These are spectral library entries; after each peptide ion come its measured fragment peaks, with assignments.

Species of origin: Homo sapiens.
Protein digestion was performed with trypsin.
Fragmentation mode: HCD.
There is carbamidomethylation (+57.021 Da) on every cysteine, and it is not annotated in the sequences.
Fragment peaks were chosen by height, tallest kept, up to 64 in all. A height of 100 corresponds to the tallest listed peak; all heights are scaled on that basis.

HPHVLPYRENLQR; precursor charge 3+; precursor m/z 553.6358
101.07|3[Q immonium] 102.06|4[E immonium] 110.07|73[H immonium] 112.09|8[R-NH3 immonium] 115.09|10 120.08|8
126.06|3 129.10|19 130.09|3 136.08|21[Y immonium] 147.11|8 166.06|10
175.12|30[y1] 197.93|7 197.93|41 197.94|3 207.12|5[a2] 209.14|11[internal HV-CO]
212.10|4 213.12|12 233.13|19[internal PY-CO] 235.12|100[b2] 237.13|10[internal HV] 261.12|10[internal PY]
268.65|3 304.24|5 310.18|4 317.18|13 332.21|7 354.17|26[b3-H2O]
365.70|12 398.71|15 433.24|12 447.24|15 471.76|18 475.60|32[y11(3+)]
507.95|16[y12(3+)] 526.35|9 529.77|7[y8-NH3(2+)] 530.31|4[y4] 538.29|11[y8(2+)] 538.63|3
541.63|3 541.96|3 547.63|78[p-H2O(3+)] 566.32|4[b5-H2O] 594.83|20[y9(2+)] 644.36|65[y10(2+)]
655.86|4 699.35|4 704.38|3[y11-NH3(2+)] 704.88|4[y11-NH3(2+) 13C] 712.89|90[y11(2+)] 716.38|12
733.89|3[b12-H2O(2+)] 748.41|3 752.90|3[y12-NH3(2+)] 761.42|66[y12(2+)] 765.91|3 796.41|9
845.46|47 1058.54|10[y8-NH3] 1171.62|4[y9-NH3] 1271.69|3
Conf.: 0.99